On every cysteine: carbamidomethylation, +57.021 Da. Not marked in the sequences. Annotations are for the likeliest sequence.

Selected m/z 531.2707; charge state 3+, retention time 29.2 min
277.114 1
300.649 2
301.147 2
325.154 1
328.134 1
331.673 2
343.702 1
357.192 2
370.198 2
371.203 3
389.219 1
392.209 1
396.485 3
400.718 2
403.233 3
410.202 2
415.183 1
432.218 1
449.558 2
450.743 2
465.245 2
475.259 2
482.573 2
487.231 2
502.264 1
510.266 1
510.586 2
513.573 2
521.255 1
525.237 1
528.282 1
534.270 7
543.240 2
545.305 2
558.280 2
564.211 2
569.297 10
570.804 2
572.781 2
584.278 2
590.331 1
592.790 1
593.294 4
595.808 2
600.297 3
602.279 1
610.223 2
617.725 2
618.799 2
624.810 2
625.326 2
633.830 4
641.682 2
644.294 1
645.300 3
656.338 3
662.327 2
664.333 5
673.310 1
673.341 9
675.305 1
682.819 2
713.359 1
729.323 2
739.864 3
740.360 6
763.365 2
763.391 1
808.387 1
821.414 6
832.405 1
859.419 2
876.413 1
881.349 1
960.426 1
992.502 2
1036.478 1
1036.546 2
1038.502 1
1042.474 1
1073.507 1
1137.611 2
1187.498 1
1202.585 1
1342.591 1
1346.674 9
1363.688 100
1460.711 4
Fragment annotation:
m/z 545.305: y5
m/z 821.414: y7 +FE
m/z 475.259: y8++ +K
m/z 1036.546: y9 +S
m/z 1137.611: y10 +T
m/z 569.297: y10++
m/z 633.830: y11++ +E
m/z 1363.688: y12 +P
m/z 739.864: y13++ +D
m/z 528.282: y5-NH3
m/z 656.338: y6-H2O
m/z 510.266: y9-NH3++
m/z 624.810: y11-H2O++
m/z 1346.674: y12-NH3
m/z 673.341: y12-H2O++
m/z 1460.711: y13-H2O
m/z 415.183: int(PETS)
Best candidate: IDPETSKFENVGQK
Probability correct: 99%
PTMs: none; Precursor mass error: +0.8 ppm; Explained intensity: 55%; Observed mass: 1590.790 Da

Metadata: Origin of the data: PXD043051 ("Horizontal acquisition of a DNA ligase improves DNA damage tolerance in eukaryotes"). The sample analysed here came from Adineta vaga. Experimental condition: material: whole animal soluble protein extract. Digestion of the proteins employed trypsin. Data acquired on timsTOF Pro.